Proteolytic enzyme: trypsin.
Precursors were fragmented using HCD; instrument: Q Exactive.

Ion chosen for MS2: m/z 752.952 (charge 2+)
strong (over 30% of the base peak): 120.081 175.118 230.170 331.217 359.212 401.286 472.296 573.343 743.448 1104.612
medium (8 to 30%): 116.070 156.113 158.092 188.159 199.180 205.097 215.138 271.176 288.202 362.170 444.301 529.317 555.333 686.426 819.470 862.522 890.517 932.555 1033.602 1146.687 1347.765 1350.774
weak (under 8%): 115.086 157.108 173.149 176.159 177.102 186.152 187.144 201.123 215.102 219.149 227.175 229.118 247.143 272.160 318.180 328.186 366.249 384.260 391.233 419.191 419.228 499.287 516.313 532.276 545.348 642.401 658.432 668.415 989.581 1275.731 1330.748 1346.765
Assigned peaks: 175.118 [y1]; 288.202 [y2]; 401.286 [y3]; 516.313 [y4]; 819.470 [y7]; 932.555 [y8]; 1033.602 [y9]; 1146.687 [y10]; 359.212 [b1]; 472.296 [b2]; 573.343 [b3]; 686.426 [b4]; 743.448 [b5]; 890.517 [b6]; 989.581 [b7]; 1104.612 [b8]; 157.108 [y1-H2O]; 158.092 [y1-NH3]; 271.176 [y2-NH3]; 384.260 [y3-NH3]; 499.287 [y4-NH3]; 555.333 [b3-H2O]; 668.415 [b4-H2O]; 331.217 [a1]; 444.301 [a2]; 545.348 [a3]; 658.432 [a4]; 862.522 [a6]; 177.102 [GF-CO internal]; 187.144 [IT-CO internal]; 199.180 [LL-CO internal]; 201.123 [DL-CO internal]; 205.097 [GF internal]; 215.102 [VD internal]; 215.138 [IT internal]; 219.149 [FV-CO internal]; 227.175 [LL internal]; 229.118 [DL internal]; 247.143 [FV internal]; 272.160 [TLG internal]; 318.180 [LGF internal]; 328.186 [VDL internal]; 362.170 [FVD internal]; 419.191 [GFVD internal]; 419.228 [TLGF internal]; 120.081 [immonium F]; 230.170 [intact tag]
Proposed peptide: (+229.16)-EITLGFVDLLR
Confidence in the match: high, 99%
Also possible: none in contention
Modified residues: a TMT 6/10/11-plex tag on the N-terminus; Formula: C67[13C]4H118N15[15N]O19; Matched intensity: 88%; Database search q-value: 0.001; Order not shown by the fragments: none